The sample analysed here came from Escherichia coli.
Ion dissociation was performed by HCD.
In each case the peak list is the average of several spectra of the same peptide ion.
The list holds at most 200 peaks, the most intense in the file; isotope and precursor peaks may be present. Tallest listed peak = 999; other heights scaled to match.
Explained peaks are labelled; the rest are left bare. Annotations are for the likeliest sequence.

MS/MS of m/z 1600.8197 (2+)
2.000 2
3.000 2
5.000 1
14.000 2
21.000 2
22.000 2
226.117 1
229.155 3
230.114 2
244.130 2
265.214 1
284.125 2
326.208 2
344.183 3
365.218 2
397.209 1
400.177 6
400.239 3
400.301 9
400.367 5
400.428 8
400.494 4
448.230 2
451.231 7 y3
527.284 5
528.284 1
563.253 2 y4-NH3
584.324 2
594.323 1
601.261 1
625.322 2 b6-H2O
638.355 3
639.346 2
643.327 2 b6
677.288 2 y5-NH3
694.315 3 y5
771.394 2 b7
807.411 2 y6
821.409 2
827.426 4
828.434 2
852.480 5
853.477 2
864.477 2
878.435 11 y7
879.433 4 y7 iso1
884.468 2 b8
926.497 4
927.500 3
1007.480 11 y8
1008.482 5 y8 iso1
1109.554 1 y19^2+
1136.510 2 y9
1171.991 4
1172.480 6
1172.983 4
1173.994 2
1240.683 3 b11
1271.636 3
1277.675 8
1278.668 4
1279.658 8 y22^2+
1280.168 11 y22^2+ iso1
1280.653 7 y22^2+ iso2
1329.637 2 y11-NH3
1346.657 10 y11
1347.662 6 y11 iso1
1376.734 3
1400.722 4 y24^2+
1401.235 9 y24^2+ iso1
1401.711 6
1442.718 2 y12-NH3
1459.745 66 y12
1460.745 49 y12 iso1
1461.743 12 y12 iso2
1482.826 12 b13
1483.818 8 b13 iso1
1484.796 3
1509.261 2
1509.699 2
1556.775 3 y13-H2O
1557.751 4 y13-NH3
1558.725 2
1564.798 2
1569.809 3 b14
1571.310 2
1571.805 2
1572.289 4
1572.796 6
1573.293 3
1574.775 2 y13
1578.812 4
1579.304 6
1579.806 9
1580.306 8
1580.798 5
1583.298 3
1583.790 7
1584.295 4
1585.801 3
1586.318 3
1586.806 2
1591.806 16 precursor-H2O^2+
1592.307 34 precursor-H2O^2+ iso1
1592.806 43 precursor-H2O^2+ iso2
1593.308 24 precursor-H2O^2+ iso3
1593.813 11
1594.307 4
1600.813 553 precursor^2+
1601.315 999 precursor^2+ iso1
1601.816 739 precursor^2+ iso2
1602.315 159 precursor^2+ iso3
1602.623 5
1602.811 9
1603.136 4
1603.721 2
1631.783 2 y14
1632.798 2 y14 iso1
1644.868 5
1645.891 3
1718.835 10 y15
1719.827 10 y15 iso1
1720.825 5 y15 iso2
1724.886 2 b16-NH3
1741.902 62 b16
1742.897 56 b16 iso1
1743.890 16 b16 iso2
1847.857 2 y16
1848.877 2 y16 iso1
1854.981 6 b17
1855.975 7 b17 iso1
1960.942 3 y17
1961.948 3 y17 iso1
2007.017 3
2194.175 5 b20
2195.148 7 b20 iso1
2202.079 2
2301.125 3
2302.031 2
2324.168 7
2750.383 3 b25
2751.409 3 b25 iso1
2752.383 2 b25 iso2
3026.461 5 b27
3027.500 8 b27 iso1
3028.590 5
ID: ALSELEQIVTRLESGDLPLEEALNEFER
Posterior probability: 99%
Monoisotopic mass: 3199.6249 Da | Source protein: Exodeoxyribonuclease 7 small subunit (xseB, P0A8G9) | Position in protein: 14-41 | Residues whose order the peaks leave open: A1-E4, L5-E6, T10-R11, P18-L19, N24-E25, F26-E27